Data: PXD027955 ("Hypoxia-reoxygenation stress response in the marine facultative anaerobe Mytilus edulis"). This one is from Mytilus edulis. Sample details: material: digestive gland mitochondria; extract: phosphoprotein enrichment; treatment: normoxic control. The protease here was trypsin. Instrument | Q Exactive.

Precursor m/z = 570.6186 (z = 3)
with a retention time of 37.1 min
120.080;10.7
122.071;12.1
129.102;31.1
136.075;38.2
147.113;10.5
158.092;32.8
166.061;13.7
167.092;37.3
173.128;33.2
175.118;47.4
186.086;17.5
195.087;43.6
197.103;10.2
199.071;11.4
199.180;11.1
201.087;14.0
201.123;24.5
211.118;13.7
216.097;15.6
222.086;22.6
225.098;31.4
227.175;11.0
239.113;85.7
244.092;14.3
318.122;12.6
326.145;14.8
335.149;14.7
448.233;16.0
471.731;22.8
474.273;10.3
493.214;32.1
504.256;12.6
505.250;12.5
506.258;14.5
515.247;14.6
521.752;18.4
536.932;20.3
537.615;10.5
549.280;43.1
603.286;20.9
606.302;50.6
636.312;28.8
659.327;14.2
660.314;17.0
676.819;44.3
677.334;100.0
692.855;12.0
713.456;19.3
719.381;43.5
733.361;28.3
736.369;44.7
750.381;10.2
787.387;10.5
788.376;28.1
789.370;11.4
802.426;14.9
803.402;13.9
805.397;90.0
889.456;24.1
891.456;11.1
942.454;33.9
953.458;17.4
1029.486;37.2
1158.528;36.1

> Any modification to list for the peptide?
Yes, it carries carbamidomethylation on C13.

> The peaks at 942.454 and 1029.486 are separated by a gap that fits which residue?
A residue mass of 87.032, that of serine (S), matches the observed gap of 87.032.

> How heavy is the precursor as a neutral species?
Applying (m/z − 1.00728) × 3 yields 1708.834 Da.

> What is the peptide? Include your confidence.
  THSLLESHQQTLC(+57.02)R | 99%

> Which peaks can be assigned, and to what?
y1-NH3 at 158.092, int SL-CO at 173.128, y1 at 175.118, int HS-CO at 197.103, int LL-CO at 199.180, int SL at 201.123, a2 at 211.118, int HS at 225.098, int LL at 227.175, b2 at 239.113, y2-NH3 at 318.122, b3 at 326.145, y2 at 335.149, y3 at 448.233, y7^2 at 471.731, y8^2 at 515.247, y13^3 at 536.932, y4 at 549.280, y10^2 at 636.312, y5-H2O at 659.327, y5-NH3 at 660.314, y5 at 677.334, y11^2 at 692.855, y12^2 at 736.369, b7-H2O at 750.381, y6-H2O at 787.387, y6-NH3 at 788.376, y6 at 805.397, y7 at 942.454, y8 at 1029.486, y9 at 1158.528